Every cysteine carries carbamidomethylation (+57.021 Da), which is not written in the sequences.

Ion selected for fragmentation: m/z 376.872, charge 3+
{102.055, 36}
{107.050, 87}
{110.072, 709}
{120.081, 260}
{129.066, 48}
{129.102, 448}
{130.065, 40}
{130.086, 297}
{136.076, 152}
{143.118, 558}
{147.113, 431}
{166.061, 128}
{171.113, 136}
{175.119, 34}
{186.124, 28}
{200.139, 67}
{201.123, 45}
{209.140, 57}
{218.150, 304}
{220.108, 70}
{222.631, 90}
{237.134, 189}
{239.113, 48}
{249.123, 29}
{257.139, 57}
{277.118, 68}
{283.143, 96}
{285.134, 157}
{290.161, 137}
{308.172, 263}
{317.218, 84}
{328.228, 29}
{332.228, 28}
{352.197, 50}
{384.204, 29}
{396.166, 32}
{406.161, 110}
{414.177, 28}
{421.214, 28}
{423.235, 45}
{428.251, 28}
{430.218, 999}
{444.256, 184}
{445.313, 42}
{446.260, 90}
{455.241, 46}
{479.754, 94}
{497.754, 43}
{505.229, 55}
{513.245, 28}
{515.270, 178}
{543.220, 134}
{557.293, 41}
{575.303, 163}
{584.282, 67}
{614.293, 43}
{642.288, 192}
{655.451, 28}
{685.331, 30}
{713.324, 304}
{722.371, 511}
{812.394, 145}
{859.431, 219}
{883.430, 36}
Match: VAVHFEEVAK (0.99)
Elemental formula: C52H81N13O15
Intensity explained: 77%
Protein match: Afamin (AFM, P43652)
Residues: 181-190
Taxon: Homo sapiens
Precursor neutral mass: 1127.594 Da
Order taken from the database: none
Fragment assignments: 147.11 -> y_1+; 218.15 -> y_2+; 317.22 -> y_3+; 446.26 -> y_4+; 575.30 -> y_5+; 722.37 -> y_6+; 859.43 -> y_7+; 430.22 -> y_7++; 479.75 -> y_8++; 515.27 -> y_9++; 171.11 -> b_2+; 812.39 -> b_7+; 129.10 -> y_1-H2O+; 130.09 -> y_1-NH3+; 200.14 -> y_2-H2O+; 201.12 -> y_2-NH3+; 428.25 -> y_4-H2O+; 557.29 -> y_5-H2O+; 421.21 -> y_7-H2O++; 143.12 -> a_2+; 209.14 -> internal VH-CO; 237.13 -> internal VH; 249.12 -> internal FE-CO; 257.14 -> internal HF-CO; 277.12 -> internal FE; 285.13 -> internal HF; 308.17 -> internal AVH; 384.20 -> internal VHF; 396.17 -> internal HFE-H2O; 406.16 -> internal FEE; 414.18 -> internal HFE; 455.24 -> internal AVHF; 505.23 -> internal FEEV; 513.25 -> internal VHFE; 543.22 -> internal HFEE; 102.06 -> Imm-E; 110.07 -> Imm-H; 120.08 -> Imm-F

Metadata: Organism of origin: Homo sapiens. Recorded for this sample: extract: depleted plasma, basic reversed-phase peptide fraction; fraction: 6. The data were collected using HCD fragmentation.